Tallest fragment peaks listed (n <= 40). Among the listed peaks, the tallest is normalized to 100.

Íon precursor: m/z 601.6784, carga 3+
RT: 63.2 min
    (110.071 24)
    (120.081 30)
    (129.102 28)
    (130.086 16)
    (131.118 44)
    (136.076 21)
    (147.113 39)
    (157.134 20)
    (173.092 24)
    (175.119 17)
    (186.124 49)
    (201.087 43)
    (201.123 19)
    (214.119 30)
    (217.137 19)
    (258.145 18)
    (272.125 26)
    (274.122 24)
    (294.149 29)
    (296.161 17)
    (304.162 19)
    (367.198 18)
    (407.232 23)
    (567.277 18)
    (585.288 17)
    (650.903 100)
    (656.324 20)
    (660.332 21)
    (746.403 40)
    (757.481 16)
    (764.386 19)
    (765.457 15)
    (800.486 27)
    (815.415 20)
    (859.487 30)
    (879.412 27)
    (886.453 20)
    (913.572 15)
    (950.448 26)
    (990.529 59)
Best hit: LC(+57.02)TGAPPVHIVIVGIEK
Conf.: 0.90
Lower-ranked matches: none
Modified residues: carbamidomethylation on C2; Monoisotopic mass: 1802.0124 Da; Mass error: +0.5 ppm; Explained intensity: 26%; Backbone bonds with an ion: 4 of 16; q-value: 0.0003; Measured neutral mass: 1802.013 Da; Residues the ladder does not order: L1-C2, T3-A5, P6-I10, V11-E16
Marked peaks: y1 +K 147.113; y7 757.481; y12(2+) 650.903; y15(2+) +TGA 765.457; b2 +LC(+57.02) 274.122; y1-18 129.102; y1-17 130.086; y2-18 258.145; imm H 110.071
Apparently also in the isolation window: EALAEAAAEADDELLM(+15.99)K/3 at m/z 602.62, with b2 201.087; y2 294.149; y3 407.232; b6 585.288; b7 656.324; y6 764.386; y7 879.412; y8 950.448

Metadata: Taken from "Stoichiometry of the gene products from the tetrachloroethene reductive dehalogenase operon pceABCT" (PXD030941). The sample was obtained from Dehalobacter restrictus. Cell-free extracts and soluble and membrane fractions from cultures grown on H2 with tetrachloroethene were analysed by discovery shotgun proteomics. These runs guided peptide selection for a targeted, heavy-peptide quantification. Peptides were generated by digestion with trypsin. How were the spectra acquired? On Orbitrap Exploris 480, using HCD.